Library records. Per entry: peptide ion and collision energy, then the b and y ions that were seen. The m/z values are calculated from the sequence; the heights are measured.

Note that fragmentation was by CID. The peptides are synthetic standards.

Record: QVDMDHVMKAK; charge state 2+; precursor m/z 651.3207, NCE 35
218.150: 20% (y2)
228.134: 6% (b2)
288.681: 6% (y5 2+)
343.161: 13% (b3)
346.245: 14% (y3)
357.210: 23% (y6 2+)
363.647: 3% (b6 2+)
413.182: 8% (b7 2+)
414.723: 8% (y7 2+)
474.202: 5% (b4)
477.285: 32% (y4)
480.244: 45% (y8 2+)
537.757: 62% (y9 2+)
542.749: 18% (b9 2+)
576.354: 35% (y5)
578.268: 71% (b10 2+)
587.291: 84% (y10 2+)
589.229: 37% (b5)
713.413: 100% (y6)
726.288: 8% (b6)
825.356: 14% (b7)
828.440: 29% (y7)
956.396: 28% (b8)
959.480: 28% (y8)
1074.507: 63% (y9)
1084.491: 14% (b9)
1155.529: 41% (b10)
1173.575: 27% (y10)

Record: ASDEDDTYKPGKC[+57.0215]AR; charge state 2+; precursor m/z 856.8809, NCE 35
274.103: 1% (b3)
403.146: 1% (b4)
406.187: 5% (y3)
490.261: 1% (y8 2+)
513.207: 1% (b9 2+)
518.173: 3% (b5)
534.282: 2% (y4)
540.785: 3% (y9 2+)
590.244: 1% (b11 2+)
591.303: 5% (y5)
598.298: 8% (y10 2+)
633.200: 3% (b6)
654.291: 1% (b12 2+)
655.812: 4% (y11 2+)
688.356: 100% (y6)
734.247: 6% (b7)
734.306: 6% (b13 2+)
769.825: 1% (b14 2+)
777.846: 2% (y13 2+)
816.451: 20% (y7)
821.362: 4% (y14 2+)
897.311: 6% (b8)
979.514: 9% (y8)
1025.406: 4% (b9)
1080.562: 13% (y9)
1122.459: 2% (b10)
1179.480: 1% (b11)
1195.589: 5% (y10)
1307.575: 2% (b12)
1310.616: 1% (y11)
1439.658: 1% (y12)
1538.643: 1% (b14)

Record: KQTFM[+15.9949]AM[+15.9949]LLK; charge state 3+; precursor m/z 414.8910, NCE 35
129.084: 31% (b2 2+)
147.113: 26% (y1)
187.144: 12% (y3 2+)
253.142: 8% (b4 2+)
257.161: 10% (b2)
260.197: 22% (y2)
296.180: 15% (y5 2+)
326.660: 100% (b5 2+)
358.208: 31% (b3)
362.178: 14% (b6 2+)
369.698: 99% (y6 2+)
373.281: 31% (y3)
435.696: 18% (b7 2+)
443.232: 32% (y7 2+)
492.238: 40% (b8 2+)
493.756: 53% (y8 2+)
505.277: 49% (b4)
520.316: 27% (y4)
548.780: 65% (b9 2+)
591.353: 94% (y5)
652.312: 6% (b5)
723.349: 5% (b6)
738.389: 25% (y6)
870.385: 2% (b7)
885.457: 1% (y7)
983.469: 4% (b8)

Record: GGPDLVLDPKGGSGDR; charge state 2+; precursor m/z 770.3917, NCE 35
290.146: 1% (y2)
327.130: 12% (b4)
347.167: 2% (y3)
434.199: 3% (y4)
440.214: 22% (b5)
444.712: 1% (y9 2+)
491.221: 8% (y5)
496.774: 3% (b10 2+)
501.254: 3% (y10 2+)
525.285: 2% (b11 2+)
539.282: 44% (b6)
548.242: 31% (y6)
550.788: 12% (y11 2+)
553.796: 3% (b12 2+)
597.312: 2% (b13 2+)
607.330: 38% (y12 2+)
652.366: 27% (b7)
664.844: 6% (y13 2+)
676.337: 7% (y7)
683.336: 3% (b15 2+)
713.370: 36% (y14 2+)
741.881: 5% (y15 2+)
767.393: 1% (b8)
773.390: 30% (y8)
864.446: 1% (b9)
888.417: 73% (y9)
992.541: 5% (b10)
1001.501: 100% (y10)
1049.563: 4% (b11)
1100.569: 43% (y11)
1106.584: 2% (b12)
1193.616: 3% (b13)
1213.654: 6% (y12)
1250.638: 1% (b14)
1328.680: 1% (y13)
1365.664: 20% (b15)
1425.733: 1% (y14)

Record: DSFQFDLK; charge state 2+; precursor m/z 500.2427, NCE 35
147.113: 8% (y1)
203.066: 26% (b2)
260.197: 34% (y2)
325.679: 3% (y5 2+)
350.135: 11% (b3)
375.224: 31% (y3)
399.213: 94% (y6 2+)
442.729: 14% (y7 2+)
478.193: 26% (b4)
522.292: 90% (y4)
625.262: 14% (b5)
650.351: 100% (y5)
740.289: 26% (b6)
797.419: 99% (y6)
853.373: 25% (b7)
884.451: 1% (y7)

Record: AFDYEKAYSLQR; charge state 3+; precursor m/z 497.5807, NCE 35
152.092: 1% (y2 2+)
175.119: 1% (y1)
208.634: 1% (y3 2+)
219.113: 10% (b2)
252.150: 1% (y4 2+)
303.178: 2% (y2)
333.682: 7% (y5 2+)
334.140: 7% (b3)
377.674: 1% (b6 2+)
413.193: 1% (b7 2+)
416.262: 3% (y3)
433.248: 1% (y7 2+)
497.203: 1% (b4)
503.294: 5% (y4)
538.240: 1% (b9 2+)
579.301: 13% (y9 2+)
594.782: 1% (b10 2+)
626.246: 1% (b5)
636.815: 100% (y10 2+)
658.812: 1% (b11 2+)
666.357: 2% (y5)
710.349: 4% (y11 2+)
737.394: 1% (y6)
754.341: 1% (b6)
825.378: 3% (b7)
865.489: 1% (y7)
988.441: 1% (b8)
1075.473: 1% (b9)

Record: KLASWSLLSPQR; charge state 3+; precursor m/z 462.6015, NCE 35
152.092: 1% (y2 2+)
157.115: 1% (b3 2+)
175.119: 3% (y1)
200.619: 12% (y3 2+)
200.631: 12% (b4 2+)
242.186: 1% (b2)
244.135: 18% (y4 2+)
300.677: 17% (y5 2+)
303.178: 3% (y2)
313.223: 2% (b3)
337.187: 3% (b6 2+)
357.219: 6% (y6 2+)
393.729: 16% (b7 2+)
400.230: 66% (y3)
400.255: 66% (b4)
450.271: 100% (b8 2+)
487.262: 85% (y4)
493.775: 34% (y8 2+)
493.787: 34% (b9 2+)
537.291: 1% (y9 2+)
542.313: 1% (b10 2+)
586.335: 4% (b5)
600.346: 35% (y5)
606.343: 3% (b11 2+)
629.351: 4% (y11 2+)
673.367: 12% (b6)
713.430: 3% (y6)
786.451: 25% (b7)
800.462: 1% (y7)
899.535: 7% (b8)
986.542: 2% (y8)
986.567: 2% (b9)
1073.574: 1% (y9)

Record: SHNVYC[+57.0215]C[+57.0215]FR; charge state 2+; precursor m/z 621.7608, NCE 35
175.119: 1% (y1)
225.098: 38% (b2)
322.187: 6% (y2)
339.141: 18% (b3)
403.160: 1% (y5 2+)
438.210: 26% (b4)
452.694: 1% (y6 2+)
461.171: 1% (b7 2+)
482.218: 7% (y3)
509.715: 1% (y7 2+)
534.705: 1% (b8 2+)
578.245: 18% (y8 2+)
601.273: 11% (b5)
642.249: 21% (y4)
761.304: 4% (b6)
805.312: 74% (y5)
904.380: 38% (y6)
921.334: 1% (b7)
1018.423: 100% (y7)
1068.403: 4% (b8)
1155.482: 1% (y8)

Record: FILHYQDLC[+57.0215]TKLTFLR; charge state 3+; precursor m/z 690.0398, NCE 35
218.139: 1% (y3 2+)
256.155: 1% (b4 2+)
261.160: 8% (b2)
288.203: 2% (y2)
325.205: 1% (y5 2+)
374.244: 2% (b3)
389.253: 3% (y6 2+)
435.271: 6% (y3)
439.777: 3% (y7 2+)
459.229: 1% (b7 2+)
511.303: 11% (b4)
515.771: 2% (b8 2+)
519.792: 10% (y8 2+)
536.319: 19% (y4)
576.334: 88% (y9 2+)
595.787: 1% (b9 2+)
633.847: 6% (y10 2+)
646.311: 5% (b10 2+)
649.403: 35% (y5)
674.366: 9% (b5)
697.877: 6% (y11 2+)
710.358: 2% (b11 2+)
766.900: 7% (b12 2+)
777.498: 10% (y6)
779.408: 100% (y12 2+)
802.425: 5% (b6)
817.424: 4% (b13 2+)
847.938: 76% (y13 2+)
878.546: 16% (y7)
890.958: 1% (b14 2+)
904.480: 79% (y14 2+)
917.452: 39% (b7)
947.500: 3% (b15 2+)
961.022: 1% (y15 2+)
1030.536: 8% (b8)
1038.576: 6% (y8)
1151.661: 2% (y9)
1190.566: 5% (b9)
1266.688: 2% (y10)
1291.614: 3% (b10)
1394.746: 2% (y11)
1419.709: 1% (b11)
1557.809: 1% (y12)
1633.841: 1% (b13)